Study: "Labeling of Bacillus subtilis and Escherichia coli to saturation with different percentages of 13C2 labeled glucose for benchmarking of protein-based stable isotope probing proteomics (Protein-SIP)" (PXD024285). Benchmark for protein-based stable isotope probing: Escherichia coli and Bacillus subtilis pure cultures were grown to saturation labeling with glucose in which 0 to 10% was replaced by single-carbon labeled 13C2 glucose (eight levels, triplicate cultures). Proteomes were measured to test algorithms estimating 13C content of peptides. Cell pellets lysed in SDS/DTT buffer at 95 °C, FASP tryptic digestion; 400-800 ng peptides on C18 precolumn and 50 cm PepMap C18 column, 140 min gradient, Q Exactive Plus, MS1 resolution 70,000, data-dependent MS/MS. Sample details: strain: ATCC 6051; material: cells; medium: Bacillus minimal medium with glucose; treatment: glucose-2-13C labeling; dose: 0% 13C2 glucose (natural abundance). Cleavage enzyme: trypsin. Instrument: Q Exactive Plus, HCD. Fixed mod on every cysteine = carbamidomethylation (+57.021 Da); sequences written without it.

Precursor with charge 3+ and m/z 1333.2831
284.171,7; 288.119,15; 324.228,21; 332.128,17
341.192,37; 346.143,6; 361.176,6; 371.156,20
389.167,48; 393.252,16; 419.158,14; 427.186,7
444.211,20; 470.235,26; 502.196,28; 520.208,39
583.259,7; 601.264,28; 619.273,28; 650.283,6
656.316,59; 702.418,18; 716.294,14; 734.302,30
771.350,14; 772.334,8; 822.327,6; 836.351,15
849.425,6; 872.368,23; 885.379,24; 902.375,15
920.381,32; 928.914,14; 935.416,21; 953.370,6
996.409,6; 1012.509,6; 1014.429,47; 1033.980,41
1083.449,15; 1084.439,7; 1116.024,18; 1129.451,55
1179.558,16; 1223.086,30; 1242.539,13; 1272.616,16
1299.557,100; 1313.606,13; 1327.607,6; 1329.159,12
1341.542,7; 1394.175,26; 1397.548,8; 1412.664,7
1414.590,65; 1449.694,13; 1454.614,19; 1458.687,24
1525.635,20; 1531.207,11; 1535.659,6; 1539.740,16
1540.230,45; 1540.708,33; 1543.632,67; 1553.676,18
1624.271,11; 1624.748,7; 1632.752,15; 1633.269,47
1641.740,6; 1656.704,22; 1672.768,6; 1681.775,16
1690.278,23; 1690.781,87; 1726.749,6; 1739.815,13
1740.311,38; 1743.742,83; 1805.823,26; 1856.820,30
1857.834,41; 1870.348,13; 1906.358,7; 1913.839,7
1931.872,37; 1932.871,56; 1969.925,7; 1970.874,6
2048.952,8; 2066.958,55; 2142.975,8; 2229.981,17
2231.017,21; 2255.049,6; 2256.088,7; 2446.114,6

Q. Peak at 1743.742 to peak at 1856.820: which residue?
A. The difference is 113.078, which corresponds to leucine or isoleucine (L/I), residue mass 113.084.

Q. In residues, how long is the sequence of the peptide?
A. Residue count: 34.

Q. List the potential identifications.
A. TSAEMVDWYEELVSKYPIISIEDGLDENDWEGHK
Conf.: very strong

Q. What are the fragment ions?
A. 284.171 y2, 288.119 internal SAE, 324.228 internal PII, 332.128 internal AEM, 341.192 y3, 346.143 internal MVD, 371.156 b4-H2O, 389.167 b4, 419.158 internal SAEM, 470.235 y4, 502.196 b5-H2O, 520.208 b5, 601.264 b6-H2O, 619.273 b6, 650.283 y11(2+), 656.316 y5, 716.294 b7-H2O, 734.302 b7, 771.350 y6, 872.368 y15(2+), 885.379 y7, 902.375 b8-H2O, 920.381 b8, 928.914 y16(2+), 996.409 y8-H2O, 1014.429 y8, 1033.980 y18(2+), 1083.449 b9, 1129.451 y9, 1179.558 y20(2+), 1223.086 y21(2+), 1242.539 y10, 1272.616 y22(2+), 1299.557 y11, 1327.607 precursor-NH3(3+), 1329.159 y23(2+), 1341.542 b11, 1397.548 y12-NH3, 1414.590 y12, 1449.694 y25-NH3(2+), 1454.614 b12, 1525.635 y13-H2O, 1531.207 y26-NH3(2+), 1535.659 b13-H2O, 1539.740 y26(2+), 1540.230 y26(2+) iso1, 1543.632 y13, 1553.676 b13, 1624.271 y27-NH3(2+), 1632.752 y27(2+), 1656.704 y14, 1681.775 y28-NH3(2+), 1690.278 y28(2+), 1690.781 y28(2+) iso1, 1739.815 y29(2+), 1740.311 y29(2+) iso1, 1743.742 y15, 1856.820 y16, 1857.834 b32(2+), 1913.839 b16-H2O, 1931.872 b16, 1932.871 b16 iso1, 1969.925 y17, 2048.952 y18-H2O, 2066.958 y18

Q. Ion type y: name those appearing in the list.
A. y2, y3, y4, y5, y6, y7, y8, y9, y10, y11, y12, y13, y14, y15, y16, y17, y18, y20, y21, y22, y23, y26, y27, y28 and y29.

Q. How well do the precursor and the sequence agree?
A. Error +0.6 ppm vs. calculated m/z 1333.2823.

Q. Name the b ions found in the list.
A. b4, b5, b6, b7, b8, b9, b11, b12, b13, b16 and b32.

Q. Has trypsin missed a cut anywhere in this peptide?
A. 1, after K15.